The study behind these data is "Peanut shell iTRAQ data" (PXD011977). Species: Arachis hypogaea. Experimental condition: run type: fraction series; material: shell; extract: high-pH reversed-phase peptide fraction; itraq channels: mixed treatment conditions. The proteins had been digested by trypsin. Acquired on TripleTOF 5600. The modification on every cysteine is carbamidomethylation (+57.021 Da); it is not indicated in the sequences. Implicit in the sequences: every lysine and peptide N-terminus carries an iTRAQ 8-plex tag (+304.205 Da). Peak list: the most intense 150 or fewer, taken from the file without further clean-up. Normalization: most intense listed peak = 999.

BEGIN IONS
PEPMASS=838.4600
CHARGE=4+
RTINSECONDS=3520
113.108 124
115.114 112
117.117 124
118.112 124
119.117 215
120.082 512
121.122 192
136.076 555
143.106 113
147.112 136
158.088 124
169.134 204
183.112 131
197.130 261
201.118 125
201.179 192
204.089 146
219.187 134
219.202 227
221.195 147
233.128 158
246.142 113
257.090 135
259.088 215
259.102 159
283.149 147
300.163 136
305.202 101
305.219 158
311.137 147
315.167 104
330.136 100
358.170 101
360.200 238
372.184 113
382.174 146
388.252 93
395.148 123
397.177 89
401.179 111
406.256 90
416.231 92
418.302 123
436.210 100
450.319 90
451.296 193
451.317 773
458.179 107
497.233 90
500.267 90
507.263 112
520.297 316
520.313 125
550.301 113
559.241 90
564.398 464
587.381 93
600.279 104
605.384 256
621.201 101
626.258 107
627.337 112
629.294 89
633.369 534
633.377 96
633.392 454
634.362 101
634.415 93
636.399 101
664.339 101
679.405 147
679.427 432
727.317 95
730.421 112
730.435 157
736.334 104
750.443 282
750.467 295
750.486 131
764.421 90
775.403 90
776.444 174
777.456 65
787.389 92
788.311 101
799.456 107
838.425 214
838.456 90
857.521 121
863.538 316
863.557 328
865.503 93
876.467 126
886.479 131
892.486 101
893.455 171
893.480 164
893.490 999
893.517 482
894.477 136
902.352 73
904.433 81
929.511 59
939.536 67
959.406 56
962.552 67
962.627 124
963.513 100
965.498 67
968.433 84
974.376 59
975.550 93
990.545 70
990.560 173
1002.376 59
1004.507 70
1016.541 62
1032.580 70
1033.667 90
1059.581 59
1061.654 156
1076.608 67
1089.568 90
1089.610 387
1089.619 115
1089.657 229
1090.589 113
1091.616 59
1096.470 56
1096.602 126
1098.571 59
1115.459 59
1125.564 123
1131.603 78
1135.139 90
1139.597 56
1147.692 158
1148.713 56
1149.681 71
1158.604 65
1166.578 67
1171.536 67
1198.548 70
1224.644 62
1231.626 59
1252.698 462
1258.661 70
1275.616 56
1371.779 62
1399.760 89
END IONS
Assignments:
- 451.317: y1 +K
- 564.398: y2 +I
- 679.427: y3 +D
- 750.467: y4 +A
- 863.557: y5 +L
- 962.627: y6 +V
- 1033.667: y7 +A
- 1147.692: y8 +N
- 1131.603: y17(2+)
- 406.256: b1 +T
- 520.297: b2 +N
- 633.392: b3 +L
- 730.435: b4 +P
- 893.490: b5 +Y
- 990.560: b6 +P
- 1089.619: b7 +V
- 1252.698: b8 +Y
- 1399.760: b9 +F
- 679.405: y10-17(2+)
- 876.467: b5-17
- 605.384: a3
- 865.503: a5
- 962.552: a6
- 382.174: YFA internal
- 136.076: immonium Y
- 113.108: reporter
- 115.114: reporter
- 117.117: reporter
- 118.112: reporter
- 119.117: reporter
- 121.122: reporter
ID: TNLPYPVYFAFEDDNINAVLADIK (high)
Formula: C142[13C]14H236N34[15N]2O45
Precursor mass error: +12.3 ppm
Matched intensity: 35%
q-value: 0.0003
Observed mass: 3349.811 Da
Residues the ladder does not order: A10-I16